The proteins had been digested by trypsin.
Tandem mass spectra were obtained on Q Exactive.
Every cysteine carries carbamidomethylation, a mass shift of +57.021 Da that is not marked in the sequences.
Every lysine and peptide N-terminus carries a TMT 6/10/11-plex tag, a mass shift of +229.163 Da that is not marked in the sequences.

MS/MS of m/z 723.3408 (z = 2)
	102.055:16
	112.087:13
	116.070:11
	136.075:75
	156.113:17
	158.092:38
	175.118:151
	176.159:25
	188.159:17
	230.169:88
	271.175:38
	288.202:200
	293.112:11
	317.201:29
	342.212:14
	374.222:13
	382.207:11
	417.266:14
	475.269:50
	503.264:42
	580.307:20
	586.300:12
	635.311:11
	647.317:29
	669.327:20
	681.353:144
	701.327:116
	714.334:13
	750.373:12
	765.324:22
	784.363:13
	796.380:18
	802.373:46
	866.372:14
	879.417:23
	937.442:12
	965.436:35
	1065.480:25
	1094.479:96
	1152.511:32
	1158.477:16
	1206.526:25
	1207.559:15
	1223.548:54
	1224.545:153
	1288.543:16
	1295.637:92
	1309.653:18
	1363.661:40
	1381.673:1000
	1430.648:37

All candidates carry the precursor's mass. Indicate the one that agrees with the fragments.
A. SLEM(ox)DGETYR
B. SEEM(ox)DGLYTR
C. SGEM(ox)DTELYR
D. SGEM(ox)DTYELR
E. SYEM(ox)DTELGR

Option D: SGEM(ox)DTYELR. Matching the b and y ions to the spectrum gives 2 for A, 2 for B, 9 for C, 11 for D and 2 for E.

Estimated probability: 99%
Fragment assignments: 288.202 is y2 | 175.118 is y1 | 681.353 is y5 | 701.327 is b5-CH4SO | 1094.479 is b8-CH4SO | 230.169 is intact tag | 136.075 is immonium Y | 475.269 is a3 | 802.373 is b6-CH4SO | 503.264 is b3 | 271.175 is y2-NH3 | 158.092 is y1-NH3 | 965.436 is b7-CH4SO | 317.201 is b1 | 1065.480 is y9-CH4SO | 879.417 is y7-CH4SO | 765.324 is b5 | 580.307 is y4 | 796.380 is y6 | 1158.477 is b8 | 102.055 is immonium E | 1207.559 is b9-CH4SO | 866.372 is b6 | 112.087 is immonium R-NH3 | 374.222 is b2 | 714.334 is prec-H2O^2 | 586.300 is b4-CH4SO